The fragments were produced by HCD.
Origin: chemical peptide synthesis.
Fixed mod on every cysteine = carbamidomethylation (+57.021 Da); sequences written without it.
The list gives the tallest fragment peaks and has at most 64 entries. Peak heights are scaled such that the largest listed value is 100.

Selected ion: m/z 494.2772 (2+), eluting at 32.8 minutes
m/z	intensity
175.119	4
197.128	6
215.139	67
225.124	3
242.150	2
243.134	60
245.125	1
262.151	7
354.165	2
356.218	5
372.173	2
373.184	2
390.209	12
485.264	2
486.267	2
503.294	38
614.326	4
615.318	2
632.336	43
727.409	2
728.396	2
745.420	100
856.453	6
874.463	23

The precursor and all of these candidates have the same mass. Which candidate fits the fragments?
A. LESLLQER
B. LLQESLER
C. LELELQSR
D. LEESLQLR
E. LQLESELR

Option C, LELELQSR.

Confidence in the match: 0.99
Fragment ions:
* 175.119 = y1
* 215.139 = a2
* 225.124 = b2-H2O
* 242.150 = internal LQ
* 243.134 = b2
* 245.125 = y2-NH3
* 262.151 = y2
* 356.218 = b3
* 373.184 = y3-NH3
* 390.209 = y3
* 485.264 = b4
* 486.267 = y4-NH3
* 503.294 = y4
* 614.326 = y5-H2O
* 632.336 = y5
* 727.409 = y6-H2O
* 728.396 = y6-NH3
* 745.420 = y6
* 856.453 = y7-H2O
* 874.463 = y7